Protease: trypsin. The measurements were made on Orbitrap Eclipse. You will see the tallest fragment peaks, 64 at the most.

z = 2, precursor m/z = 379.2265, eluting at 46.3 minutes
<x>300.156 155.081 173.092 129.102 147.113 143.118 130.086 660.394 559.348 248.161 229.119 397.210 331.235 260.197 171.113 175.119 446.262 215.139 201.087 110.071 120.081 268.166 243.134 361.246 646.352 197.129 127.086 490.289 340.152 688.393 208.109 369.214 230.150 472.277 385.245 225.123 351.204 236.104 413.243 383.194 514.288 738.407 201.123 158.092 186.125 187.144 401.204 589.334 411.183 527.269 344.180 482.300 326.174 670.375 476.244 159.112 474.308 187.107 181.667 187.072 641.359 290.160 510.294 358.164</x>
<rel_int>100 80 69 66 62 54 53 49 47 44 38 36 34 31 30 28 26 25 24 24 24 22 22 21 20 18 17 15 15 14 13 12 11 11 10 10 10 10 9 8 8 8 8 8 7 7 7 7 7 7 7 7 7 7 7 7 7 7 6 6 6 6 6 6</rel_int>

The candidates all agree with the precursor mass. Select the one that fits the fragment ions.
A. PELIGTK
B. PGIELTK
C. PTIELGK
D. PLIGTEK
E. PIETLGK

Answer: B
b and y ions matched: 4 for A, 9 for B, 4 for C, 3 for D and 2 for E.

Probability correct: 99%
Assignments: 127.086 is a(2) | 129.102 is y(1)-H2O | 130.086 is y(1)-NH3 | 147.113 is y(1) | 155.081 is b(2) | 230.150 is y(2)-H2O | 248.161 is y(2) | 268.166 is b(3) | 300.156 is internal-GIE | 326.174 is internal-ELT-H2O | 344.180 is internal-ELT | 361.246 is y(3) | 369.214 is a(4) | 397.210 is b(4) | 413.243 is internal-GIEL | 472.277 is y(4)-H2O | 482.300 is a(5) | 490.289 is y(4) | 510.294 is b(5) | 660.394 is y(6)